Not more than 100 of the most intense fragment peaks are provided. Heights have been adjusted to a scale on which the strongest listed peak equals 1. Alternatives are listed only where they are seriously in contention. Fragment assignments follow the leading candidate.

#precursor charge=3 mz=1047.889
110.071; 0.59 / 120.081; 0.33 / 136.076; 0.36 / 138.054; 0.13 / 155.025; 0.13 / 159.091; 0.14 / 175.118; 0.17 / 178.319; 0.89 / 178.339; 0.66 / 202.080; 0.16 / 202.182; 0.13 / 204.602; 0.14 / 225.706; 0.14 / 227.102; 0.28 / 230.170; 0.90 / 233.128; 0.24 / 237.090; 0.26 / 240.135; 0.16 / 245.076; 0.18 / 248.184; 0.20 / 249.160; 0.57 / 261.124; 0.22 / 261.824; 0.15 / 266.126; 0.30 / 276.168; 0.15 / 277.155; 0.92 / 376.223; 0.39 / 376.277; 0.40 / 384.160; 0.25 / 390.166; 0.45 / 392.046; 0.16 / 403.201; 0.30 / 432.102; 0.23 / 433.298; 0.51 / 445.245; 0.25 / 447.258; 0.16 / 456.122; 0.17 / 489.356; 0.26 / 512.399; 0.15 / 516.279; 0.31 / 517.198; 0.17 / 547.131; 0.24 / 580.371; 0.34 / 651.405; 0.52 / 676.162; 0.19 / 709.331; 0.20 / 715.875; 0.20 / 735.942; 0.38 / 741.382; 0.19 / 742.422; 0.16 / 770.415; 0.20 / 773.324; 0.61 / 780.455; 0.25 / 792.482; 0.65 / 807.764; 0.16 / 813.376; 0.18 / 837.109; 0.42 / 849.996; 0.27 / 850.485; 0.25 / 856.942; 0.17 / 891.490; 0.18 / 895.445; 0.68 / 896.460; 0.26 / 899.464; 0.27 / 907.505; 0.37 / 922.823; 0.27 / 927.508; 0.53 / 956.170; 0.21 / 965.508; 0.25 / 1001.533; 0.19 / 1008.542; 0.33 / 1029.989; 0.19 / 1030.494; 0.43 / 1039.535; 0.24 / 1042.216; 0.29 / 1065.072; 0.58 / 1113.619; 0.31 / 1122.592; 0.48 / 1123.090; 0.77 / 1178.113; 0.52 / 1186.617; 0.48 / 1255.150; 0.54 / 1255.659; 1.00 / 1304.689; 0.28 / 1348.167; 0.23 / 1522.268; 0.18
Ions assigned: y1 +K[TMT6plex] at 376.277 | y2 +G at 433.298 | y3 +F at 580.371 | y4 +A at 651.405 | y5 +E at 780.455 | y6 +F at 927.508 | y8 +SV at 1113.619 | y9^2+ +K[TMT6plex] at 735.942 | y10^2+ +I at 792.482 | y11^2+ +D at 849.996 | y12^2+ +D at 907.505 | y14^2+ +SD at 1008.542 | y15^2+ +L at 1065.072 | y16^2+ +D at 1122.592 | y17^2+ +Q at 1186.617 | y18^2+ +H at 1255.150 | y19^2+ +V at 1304.689 | y21^3+ +AS at 922.823 | b2 +IY at 277.155 | b3 +V at 376.223 | b4 +A at 447.258 | b7 +SVH at 770.415 | y17-NH3^2+ at 1178.113 | b5-H2O at 516.279 | a2 at 249.160 | a7 at 742.422 | prec-NH3^3+ at 1042.216 | internal-HQ at 266.126 | Imm-H at 110.071 | Imm-F at 120.081 | Imm-Y at 136.076 | tag ion at 230.170 | y16^2+ iso1 at 1123.090 | y18^2+ iso1 at 1255.659
Peptide call: IYVASVHQDLSDDDIK[TMT6plex]SVFEAFGK[TMT6plex] (confidence 0.99)
Formula: C137[13C]8H223N31[15N]2O44; Calculated mass: 3140.6436 Da; Explained intensity: 54%; Bond coverage: 20 of 23; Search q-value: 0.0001; From protein: Poly(U)-binding-splicing factor PUF60 (PUF60, Q9UHX1); Location: 228-251; Precursor neutral mass: 3140.645 Da

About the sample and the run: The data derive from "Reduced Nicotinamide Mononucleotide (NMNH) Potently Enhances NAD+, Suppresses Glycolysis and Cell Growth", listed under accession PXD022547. The sample originates from Homo sapiens. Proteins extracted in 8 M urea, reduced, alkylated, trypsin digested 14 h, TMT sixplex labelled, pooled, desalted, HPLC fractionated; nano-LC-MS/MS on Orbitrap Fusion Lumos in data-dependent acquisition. The sample: material: cultured cells. Proteolysis was carried out with trypsin. Acquisition details: instrument Orbitrap Fusion Lumos, fragmentation HCD.